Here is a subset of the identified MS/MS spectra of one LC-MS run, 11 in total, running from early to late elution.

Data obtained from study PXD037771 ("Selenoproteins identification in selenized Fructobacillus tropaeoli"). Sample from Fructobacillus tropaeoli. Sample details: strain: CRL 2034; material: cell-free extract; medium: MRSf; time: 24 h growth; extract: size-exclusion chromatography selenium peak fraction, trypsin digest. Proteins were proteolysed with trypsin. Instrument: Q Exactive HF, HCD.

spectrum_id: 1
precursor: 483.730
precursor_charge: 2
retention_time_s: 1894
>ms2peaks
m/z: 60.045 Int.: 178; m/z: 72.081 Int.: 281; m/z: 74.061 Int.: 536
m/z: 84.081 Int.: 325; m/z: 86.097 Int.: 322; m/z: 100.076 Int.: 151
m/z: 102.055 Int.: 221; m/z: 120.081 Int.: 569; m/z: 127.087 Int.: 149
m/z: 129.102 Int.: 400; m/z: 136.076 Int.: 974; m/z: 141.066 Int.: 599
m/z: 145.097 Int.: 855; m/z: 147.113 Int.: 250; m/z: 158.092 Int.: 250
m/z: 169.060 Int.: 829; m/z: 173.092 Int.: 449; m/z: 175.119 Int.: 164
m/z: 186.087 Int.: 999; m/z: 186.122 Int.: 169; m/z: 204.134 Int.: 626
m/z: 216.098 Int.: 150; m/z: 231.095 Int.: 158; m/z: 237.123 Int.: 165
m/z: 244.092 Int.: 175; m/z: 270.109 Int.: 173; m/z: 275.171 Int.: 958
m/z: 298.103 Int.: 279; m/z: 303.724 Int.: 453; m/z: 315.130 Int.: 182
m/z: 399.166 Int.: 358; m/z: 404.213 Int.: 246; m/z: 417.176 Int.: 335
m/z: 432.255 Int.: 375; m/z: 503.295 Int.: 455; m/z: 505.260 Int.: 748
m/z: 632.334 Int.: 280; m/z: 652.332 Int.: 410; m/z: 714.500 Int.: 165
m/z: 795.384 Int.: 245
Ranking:
  ANEFTEAGK | 99%
Modified residues: none
Protein's organism: Fructobacillus tropaeoli
Assigned peaks: immonium T 74.061, immonium K-NH3 84.081, immonium E 102.055, immonium F 120.081, y1-H2O 129.102, y1 147.113, a2 158.092, b2-NH3 169.060, b2 186.087, y2-H2O 186.122, y2 204.134, int. NE-CO 216.098, int. TE 231.095, int. NE 244.092, y3 275.171, b3-NH3 298.103, b3 315.130, y4 404.213, y5 505.260, y6 652.332

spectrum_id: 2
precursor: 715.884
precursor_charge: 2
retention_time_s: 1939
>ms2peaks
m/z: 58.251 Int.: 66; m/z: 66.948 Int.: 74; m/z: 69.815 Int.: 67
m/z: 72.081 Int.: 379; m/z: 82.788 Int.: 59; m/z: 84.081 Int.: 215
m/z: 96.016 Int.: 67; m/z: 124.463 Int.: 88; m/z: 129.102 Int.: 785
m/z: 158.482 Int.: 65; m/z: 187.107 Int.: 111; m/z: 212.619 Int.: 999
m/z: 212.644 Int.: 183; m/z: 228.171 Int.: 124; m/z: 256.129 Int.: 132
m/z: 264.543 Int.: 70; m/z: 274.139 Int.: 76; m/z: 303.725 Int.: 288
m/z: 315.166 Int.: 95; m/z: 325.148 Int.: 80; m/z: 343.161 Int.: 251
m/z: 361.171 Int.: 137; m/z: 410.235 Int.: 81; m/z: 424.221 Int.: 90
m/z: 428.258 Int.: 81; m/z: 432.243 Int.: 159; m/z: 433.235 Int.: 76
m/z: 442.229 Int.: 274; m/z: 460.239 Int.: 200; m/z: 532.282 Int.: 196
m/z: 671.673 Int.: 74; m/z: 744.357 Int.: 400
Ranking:
  VSSSVVKPDNAATR | 90%
Modified residues: none
Protein's organism: Fructobacillus tropaeoli
Assigned peaks: immonium V 72.081, immonium K-NH3 84.081, b2 187.107, b3-H2O 256.129, b3 274.139, b4-H2O 343.161, b4 361.171, a5 432.243, b5-H2O 442.229, b5 460.239, y5 532.282, y7 744.357

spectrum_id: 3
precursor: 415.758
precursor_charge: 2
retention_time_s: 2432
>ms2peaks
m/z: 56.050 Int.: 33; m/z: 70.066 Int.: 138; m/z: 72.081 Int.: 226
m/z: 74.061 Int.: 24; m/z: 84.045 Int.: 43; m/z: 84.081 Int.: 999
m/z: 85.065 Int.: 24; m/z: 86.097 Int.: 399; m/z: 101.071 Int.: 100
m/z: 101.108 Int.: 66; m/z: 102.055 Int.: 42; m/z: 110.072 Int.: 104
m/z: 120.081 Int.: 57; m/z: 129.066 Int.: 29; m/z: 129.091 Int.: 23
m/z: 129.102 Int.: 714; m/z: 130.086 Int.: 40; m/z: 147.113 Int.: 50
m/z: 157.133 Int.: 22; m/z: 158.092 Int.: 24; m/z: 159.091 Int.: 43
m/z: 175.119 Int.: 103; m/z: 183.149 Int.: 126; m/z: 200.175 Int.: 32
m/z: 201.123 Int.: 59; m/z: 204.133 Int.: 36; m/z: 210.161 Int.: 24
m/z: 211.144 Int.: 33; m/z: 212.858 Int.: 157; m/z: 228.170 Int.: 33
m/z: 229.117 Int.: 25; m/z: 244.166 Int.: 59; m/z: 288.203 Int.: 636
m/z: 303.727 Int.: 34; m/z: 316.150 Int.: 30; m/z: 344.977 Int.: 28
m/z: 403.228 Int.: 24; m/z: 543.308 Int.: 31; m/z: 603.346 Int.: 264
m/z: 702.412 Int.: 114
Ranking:
  KVSLDIR | 99%
Modified residues: none
Protein's organism: Fructobacillus tropaeoli
Assigned peaks: immonium V 72.081, immonium K-NH3 84.081, immonium L/I 86.097, a1 101.108, y1-NH3 158.092, y1 175.119, a2 200.175, b2-H2O 210.161, b2-NH3 211.144, b2 228.170, y2 288.203, int. SLD 316.150, y3 403.228, b5 543.308, y5 603.346, y6 702.412

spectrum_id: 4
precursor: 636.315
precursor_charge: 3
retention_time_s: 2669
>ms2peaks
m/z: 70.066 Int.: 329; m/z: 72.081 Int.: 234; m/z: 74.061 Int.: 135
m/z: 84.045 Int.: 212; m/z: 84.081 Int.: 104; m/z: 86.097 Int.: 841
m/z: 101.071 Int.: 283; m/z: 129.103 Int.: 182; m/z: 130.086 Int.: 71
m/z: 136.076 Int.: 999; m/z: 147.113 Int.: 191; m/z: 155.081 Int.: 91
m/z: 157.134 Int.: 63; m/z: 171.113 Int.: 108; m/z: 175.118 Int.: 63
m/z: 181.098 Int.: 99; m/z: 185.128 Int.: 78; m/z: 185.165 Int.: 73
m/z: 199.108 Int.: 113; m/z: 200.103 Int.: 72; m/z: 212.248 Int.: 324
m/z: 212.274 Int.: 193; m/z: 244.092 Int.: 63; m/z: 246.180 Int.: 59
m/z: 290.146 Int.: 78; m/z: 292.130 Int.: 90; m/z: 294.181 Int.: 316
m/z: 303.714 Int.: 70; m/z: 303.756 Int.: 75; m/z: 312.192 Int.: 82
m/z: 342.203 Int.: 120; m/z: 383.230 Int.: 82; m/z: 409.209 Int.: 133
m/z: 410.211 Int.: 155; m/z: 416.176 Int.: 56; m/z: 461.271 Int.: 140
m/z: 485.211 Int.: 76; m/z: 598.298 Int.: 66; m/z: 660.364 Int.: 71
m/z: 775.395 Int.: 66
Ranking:
  QNQNLATAYQDAQTNVK | 90%
Modified residues: none
Protein's organism: Fructobacillus tropaeoli
Assigned peaks: immonium V 72.081, y1^2 74.061, immonium Q-NH3 84.045, immonium K-NH3 84.081, immonium L/I 86.097, a1 101.071, y1-H2O 129.103, y1-NH3 130.086, immonium Y 136.076, y1 147.113, int. LA-CO 157.134, int. LA 185.128, int. AQ 200.103, int. QD 244.092, y2 246.180, int. YQ 292.130, int. DAQT 416.176, y4 461.271, b4 485.211, b5 598.298, y6 660.364, y7 775.395

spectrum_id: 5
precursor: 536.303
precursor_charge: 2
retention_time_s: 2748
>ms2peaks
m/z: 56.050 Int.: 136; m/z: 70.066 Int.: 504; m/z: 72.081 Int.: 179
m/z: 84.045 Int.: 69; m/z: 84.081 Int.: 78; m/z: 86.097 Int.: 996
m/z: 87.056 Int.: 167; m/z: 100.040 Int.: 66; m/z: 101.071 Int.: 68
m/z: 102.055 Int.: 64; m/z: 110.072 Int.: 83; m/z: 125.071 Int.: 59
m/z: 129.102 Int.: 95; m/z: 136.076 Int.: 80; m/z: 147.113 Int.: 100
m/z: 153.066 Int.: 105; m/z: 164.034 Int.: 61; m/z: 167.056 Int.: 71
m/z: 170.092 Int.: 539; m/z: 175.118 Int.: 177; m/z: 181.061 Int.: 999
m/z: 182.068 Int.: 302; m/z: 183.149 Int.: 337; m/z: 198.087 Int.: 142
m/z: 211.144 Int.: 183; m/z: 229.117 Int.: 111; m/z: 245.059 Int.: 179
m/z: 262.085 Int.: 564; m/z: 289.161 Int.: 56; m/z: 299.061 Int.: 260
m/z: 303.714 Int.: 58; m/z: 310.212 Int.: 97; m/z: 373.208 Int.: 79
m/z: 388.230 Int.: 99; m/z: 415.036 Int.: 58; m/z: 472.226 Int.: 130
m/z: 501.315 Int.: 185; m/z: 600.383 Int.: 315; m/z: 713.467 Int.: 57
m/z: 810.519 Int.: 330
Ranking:
  NM[+15.9949]PIVLVNR | 99%
Modified residues: oxidation on M2
Assigned peaks: immonium P 70.066, immonium V 72.081, immonium L/I 86.097, a1 87.056, y1 175.118, int. PI-CO 183.149, b2-CH4SO 198.087, int. PI 211.144, b2-NH3 245.059, b2 262.085, y2 289.161, int. PIV 310.212, y3 388.230, b4 472.226, y4 501.315, y5 600.383, y6 713.467, y7 810.519

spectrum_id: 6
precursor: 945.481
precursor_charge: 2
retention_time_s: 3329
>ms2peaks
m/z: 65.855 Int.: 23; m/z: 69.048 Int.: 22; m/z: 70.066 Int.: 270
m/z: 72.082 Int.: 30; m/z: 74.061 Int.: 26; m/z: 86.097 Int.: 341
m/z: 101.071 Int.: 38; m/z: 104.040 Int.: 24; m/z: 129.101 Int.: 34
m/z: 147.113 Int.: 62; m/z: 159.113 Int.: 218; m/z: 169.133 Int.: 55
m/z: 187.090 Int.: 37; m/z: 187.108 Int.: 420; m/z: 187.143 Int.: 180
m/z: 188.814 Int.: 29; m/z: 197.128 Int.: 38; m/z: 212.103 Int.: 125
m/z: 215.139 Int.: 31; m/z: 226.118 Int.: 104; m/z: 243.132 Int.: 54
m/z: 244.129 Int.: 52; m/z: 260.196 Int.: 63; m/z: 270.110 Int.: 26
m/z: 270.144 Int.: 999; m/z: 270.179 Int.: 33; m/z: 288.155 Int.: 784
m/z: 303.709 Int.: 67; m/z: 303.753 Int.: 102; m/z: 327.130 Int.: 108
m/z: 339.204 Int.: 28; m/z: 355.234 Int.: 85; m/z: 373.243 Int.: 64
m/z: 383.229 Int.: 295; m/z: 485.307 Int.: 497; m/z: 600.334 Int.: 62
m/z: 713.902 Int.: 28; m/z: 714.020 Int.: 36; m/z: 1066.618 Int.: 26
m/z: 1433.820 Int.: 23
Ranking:
  SVTIPNDGTYEIDPQIK | 90%
Modified residues: none
Assigned peaks: immonium P 70.066, immonium V 72.082, immonium T 74.061, immonium L/I 86.097, immonium Q 101.071, y1-H2O 129.101, y1 147.113, a2 159.113, b2 187.108, int. TI-CO 187.143, int. TI-H2O 197.128, int. PN 212.103, int. TI 215.139, int. PQ 226.118, int. EI 243.132, y2 260.196, b3-H2O 270.144, b3 288.155, int. PND 327.130, int. PQI 339.204, b4-H2O 383.229, y4 485.307, y5 600.334

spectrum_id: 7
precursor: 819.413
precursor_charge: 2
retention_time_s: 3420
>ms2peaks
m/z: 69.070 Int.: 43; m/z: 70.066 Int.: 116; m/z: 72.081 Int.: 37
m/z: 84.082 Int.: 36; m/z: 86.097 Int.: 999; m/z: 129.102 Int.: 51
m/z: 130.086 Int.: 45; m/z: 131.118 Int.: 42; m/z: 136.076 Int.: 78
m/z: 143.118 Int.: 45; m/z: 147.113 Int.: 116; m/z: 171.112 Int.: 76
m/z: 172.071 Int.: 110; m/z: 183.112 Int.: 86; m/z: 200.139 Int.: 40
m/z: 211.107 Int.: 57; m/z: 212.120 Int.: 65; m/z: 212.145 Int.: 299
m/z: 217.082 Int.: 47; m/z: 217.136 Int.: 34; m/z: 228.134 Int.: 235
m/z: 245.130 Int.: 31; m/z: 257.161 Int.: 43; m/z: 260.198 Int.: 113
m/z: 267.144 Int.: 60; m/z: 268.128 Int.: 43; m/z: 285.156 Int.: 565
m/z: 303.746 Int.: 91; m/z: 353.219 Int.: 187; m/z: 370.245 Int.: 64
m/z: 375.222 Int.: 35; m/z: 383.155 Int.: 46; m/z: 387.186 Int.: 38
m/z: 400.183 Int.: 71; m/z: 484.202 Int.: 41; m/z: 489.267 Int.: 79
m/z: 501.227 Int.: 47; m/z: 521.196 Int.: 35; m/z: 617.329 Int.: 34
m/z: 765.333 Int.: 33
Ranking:
  INGLDTPFYQNDIK | 99%
Modified residues: none
Assigned peaks: immonium P 70.066, immonium K-NH3 84.082, immonium L/I 86.097, y1-H2O 129.102, y1-NH3 130.086, immonium Y 136.076, int. GL-CO 143.118, y1 147.113, int. GL 171.112, int. NG 172.071, a2 200.139, b2-NH3 211.107, int. DT 217.082, int. PF-CO 217.136, b2 228.134, int. PF 245.130, a3 257.161, y2 260.198, b3-H2O 267.144, b3-NH3 268.128, b3 285.156, y3 375.222, int. GLDT 387.186, int. NGLD 400.183, y4 489.267, int. YQND 521.196, y5 617.329

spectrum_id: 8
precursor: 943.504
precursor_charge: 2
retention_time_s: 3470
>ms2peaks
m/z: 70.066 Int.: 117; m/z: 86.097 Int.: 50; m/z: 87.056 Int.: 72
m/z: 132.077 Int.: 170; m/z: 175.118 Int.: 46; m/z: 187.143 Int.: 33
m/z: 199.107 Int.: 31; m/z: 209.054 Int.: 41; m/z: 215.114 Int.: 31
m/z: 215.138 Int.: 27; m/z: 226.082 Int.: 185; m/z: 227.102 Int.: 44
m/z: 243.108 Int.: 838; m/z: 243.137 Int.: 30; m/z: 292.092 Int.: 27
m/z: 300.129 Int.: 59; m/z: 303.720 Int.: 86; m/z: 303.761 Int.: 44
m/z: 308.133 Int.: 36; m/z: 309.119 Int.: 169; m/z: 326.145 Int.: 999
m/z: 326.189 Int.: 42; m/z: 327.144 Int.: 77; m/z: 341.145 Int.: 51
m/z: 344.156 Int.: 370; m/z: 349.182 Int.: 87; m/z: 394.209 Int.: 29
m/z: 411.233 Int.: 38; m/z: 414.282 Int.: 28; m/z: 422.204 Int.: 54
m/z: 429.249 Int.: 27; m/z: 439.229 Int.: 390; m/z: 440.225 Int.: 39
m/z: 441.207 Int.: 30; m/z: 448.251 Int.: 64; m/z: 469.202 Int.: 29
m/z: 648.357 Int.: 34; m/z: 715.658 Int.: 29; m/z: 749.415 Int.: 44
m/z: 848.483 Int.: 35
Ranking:
  NQTLPENGAIVTSIVSSR | 90%
Modified residues: none
Assigned peaks: immonium P 70.066, immonium L/I 86.097, a1 87.056, y1 175.118, int. TL-CO 187.143, int. PE-CO 199.107, a2 215.114, int. TL 215.138, b2-NH3 226.082, int. PE 227.102, b2 243.108, b3-H2O 326.145, int. PEN 341.145, b3 344.156, y3 349.182, b4-H2O 439.229, y4 448.251, int. PENGA 469.202, y7 749.415, y8 848.483

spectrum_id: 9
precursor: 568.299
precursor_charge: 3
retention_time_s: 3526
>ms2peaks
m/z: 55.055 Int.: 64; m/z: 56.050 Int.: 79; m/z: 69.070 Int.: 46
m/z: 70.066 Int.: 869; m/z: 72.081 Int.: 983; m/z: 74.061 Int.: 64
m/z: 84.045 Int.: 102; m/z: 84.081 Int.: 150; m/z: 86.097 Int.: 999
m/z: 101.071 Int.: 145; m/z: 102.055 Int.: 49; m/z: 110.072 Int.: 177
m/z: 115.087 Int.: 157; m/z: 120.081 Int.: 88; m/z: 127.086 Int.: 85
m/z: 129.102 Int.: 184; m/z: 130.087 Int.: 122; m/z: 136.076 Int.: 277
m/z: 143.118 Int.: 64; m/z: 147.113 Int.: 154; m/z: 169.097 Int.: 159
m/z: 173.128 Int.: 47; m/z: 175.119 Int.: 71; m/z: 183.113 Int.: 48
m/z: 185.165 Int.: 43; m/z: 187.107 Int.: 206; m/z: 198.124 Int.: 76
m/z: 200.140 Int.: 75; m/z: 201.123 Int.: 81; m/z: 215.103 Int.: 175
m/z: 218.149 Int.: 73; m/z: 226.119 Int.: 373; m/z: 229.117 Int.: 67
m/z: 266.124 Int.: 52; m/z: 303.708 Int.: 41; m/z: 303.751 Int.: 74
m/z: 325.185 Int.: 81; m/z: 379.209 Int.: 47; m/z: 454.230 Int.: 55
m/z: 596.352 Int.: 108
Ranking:
  VDPQVEYYIHQIAK | 90%
Modified residues: none
Protein's organism: Fructobacillus tropaeoli
Assigned peaks: immonium P 70.066, immonium V 72.081, y1^2 74.061, immonium E-H2O 84.045, immonium K-NH3 84.081, immonium L/I 86.097, immonium Q 101.071, immonium E 102.055, immonium H 110.072, y1-H2O 129.102, y1-NH3 130.087, immonium Y 136.076, y1 147.113, a2 187.107, int. PQ-CO 198.124, y2-H2O 200.140, y2-NH3 201.123, b2 215.103, y2 218.149, int. PQ 226.119, int. VE 229.117, int. HQ 266.124, int. PQV 325.185, int. IHQ 379.209, int. PQVE 454.230, y5 596.352

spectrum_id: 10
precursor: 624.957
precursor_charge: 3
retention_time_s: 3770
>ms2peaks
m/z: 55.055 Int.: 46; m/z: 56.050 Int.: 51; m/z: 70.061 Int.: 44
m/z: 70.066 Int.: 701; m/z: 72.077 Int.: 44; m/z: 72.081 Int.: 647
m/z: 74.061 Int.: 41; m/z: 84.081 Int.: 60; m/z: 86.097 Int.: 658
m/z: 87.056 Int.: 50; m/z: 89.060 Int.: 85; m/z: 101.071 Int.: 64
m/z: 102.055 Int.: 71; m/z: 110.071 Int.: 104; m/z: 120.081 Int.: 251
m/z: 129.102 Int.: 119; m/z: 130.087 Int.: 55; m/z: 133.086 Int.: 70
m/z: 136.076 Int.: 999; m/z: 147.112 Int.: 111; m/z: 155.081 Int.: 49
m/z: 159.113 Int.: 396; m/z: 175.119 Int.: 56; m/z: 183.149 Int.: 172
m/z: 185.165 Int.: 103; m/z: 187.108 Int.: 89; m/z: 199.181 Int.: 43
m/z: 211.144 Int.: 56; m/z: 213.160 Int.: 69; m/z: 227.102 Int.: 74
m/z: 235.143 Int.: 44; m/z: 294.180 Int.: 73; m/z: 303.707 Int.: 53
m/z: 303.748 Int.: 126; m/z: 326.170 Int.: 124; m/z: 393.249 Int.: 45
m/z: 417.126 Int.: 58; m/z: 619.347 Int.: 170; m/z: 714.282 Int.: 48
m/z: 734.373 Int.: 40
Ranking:
  SVYDDDAYPIDPEVFK | 90%
Modified residues: none
Protein's organism: Fructobacillus tropaeoli
Assigned peaks: immonium P 70.066, immonium V 72.081, y1^2 74.061, immonium K-NH3 84.081, immonium L/I 86.097, immonium E 102.055, immonium F 120.081, y1-H2O 129.102, y1-NH3 130.087, immonium Y 136.076, y1 147.112, a2 159.113, int. PI-CO 183.149, b2 187.108, int. PI 211.144, int. PE 227.102, y2 294.180, int. PID 326.170, y3 393.249, int. DDDA 417.126, y5 619.347, y6 734.373

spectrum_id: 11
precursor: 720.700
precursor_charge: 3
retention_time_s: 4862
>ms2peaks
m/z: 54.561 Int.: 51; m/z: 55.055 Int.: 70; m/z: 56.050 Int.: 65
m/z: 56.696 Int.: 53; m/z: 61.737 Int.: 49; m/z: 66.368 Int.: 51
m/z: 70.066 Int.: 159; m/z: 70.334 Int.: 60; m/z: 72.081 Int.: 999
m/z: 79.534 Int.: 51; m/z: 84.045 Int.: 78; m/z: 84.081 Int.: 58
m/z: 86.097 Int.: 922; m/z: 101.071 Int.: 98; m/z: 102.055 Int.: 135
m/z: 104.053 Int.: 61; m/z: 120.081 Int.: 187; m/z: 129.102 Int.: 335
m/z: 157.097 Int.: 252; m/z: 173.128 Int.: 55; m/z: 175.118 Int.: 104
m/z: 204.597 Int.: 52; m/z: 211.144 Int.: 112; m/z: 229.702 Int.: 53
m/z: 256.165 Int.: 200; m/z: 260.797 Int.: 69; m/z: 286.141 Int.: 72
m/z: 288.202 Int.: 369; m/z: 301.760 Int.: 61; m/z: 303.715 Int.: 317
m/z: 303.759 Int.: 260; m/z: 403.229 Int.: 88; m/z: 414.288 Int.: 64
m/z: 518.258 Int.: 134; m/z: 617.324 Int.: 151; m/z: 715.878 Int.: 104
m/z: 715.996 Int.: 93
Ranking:
  GVVFAEGVVEEALNEVDDLR | 90%
Modified residues: none
Assigned peaks: immonium V 72.081, immonium E-H2O 84.045, immonium L/I 86.097, immonium E 102.055, immonium F 120.081, a2 129.102, b2 157.097, y1 175.118, b3 256.165, int. EGV 286.141, y2 288.202, b4 403.229, y4 518.258, y5 617.324